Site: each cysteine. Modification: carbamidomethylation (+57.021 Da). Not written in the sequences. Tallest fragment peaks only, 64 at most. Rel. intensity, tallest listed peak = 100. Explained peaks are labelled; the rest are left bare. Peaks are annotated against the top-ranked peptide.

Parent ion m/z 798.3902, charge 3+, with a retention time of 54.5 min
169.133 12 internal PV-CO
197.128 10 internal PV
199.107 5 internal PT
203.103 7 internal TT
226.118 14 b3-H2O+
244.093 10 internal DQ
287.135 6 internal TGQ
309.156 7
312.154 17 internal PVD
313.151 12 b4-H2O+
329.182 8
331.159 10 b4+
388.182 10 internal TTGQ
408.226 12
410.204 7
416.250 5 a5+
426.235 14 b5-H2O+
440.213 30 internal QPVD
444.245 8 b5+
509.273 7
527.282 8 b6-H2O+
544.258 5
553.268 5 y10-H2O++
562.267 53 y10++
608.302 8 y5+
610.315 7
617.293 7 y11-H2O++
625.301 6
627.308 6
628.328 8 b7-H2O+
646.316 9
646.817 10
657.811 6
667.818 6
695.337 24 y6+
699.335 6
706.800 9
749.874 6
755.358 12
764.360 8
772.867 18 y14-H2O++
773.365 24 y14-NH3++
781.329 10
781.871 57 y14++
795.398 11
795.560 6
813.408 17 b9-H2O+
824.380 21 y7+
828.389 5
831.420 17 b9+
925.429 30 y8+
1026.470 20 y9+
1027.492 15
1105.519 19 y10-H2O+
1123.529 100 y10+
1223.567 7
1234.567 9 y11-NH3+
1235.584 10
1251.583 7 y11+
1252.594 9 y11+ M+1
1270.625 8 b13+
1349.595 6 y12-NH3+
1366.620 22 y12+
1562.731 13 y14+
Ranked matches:
  GSVSLTTGQPVDQPTTESCSTLK - 99%
Chemical formula: C98H165N27O40S; Calculated monoisotopic mass: 2392.1428 Da; Order taken from the database: G1-S4, T6-Q9, P10-V11, C19-K23

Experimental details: Species of origin: Homo sapiens. Conditions of this sample: strain: U2OS; treatment: untreated; time: 0 h; extract: His10-SUMO-2 conjugate purification (denaturing). The digestion used trypsin. MS2 fragmentation method: HCD.